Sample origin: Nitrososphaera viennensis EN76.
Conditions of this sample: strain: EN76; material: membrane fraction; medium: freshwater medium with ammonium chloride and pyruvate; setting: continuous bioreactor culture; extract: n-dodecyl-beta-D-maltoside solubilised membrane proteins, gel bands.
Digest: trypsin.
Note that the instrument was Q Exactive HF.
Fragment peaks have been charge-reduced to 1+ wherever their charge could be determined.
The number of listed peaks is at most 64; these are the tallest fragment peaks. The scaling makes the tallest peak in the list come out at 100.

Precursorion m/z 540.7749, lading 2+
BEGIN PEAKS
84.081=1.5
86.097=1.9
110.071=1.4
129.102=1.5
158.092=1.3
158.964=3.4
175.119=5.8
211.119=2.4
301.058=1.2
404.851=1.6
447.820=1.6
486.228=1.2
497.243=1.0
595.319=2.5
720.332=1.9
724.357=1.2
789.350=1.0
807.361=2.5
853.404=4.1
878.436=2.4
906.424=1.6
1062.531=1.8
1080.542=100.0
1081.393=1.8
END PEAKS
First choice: AREEYASVR, 99%
Formula: C45H73N15O16 | Matched intensity: 87% | Bond coverage: 6 of 8 | Protein match: Protoheme IX farnesyltransferase (ctaB-1, A0A060HMV6) | Residues: 204-212 | Protein's organism: Nitrososphaera viennensis | Neutral mass: 1079.535 Da
Marked peaks:
- 158.092: y1-NH3
- 175.119: y1
- 211.119: b2-NH3
- 486.228: b4
- 595.319: y5
- 720.332: b6
- 724.357: y6
- 789.350: b7-H2O
- 807.361: b7
- 853.404: y7
- 878.436: a8
- 906.424: b8
- 1080.542: prec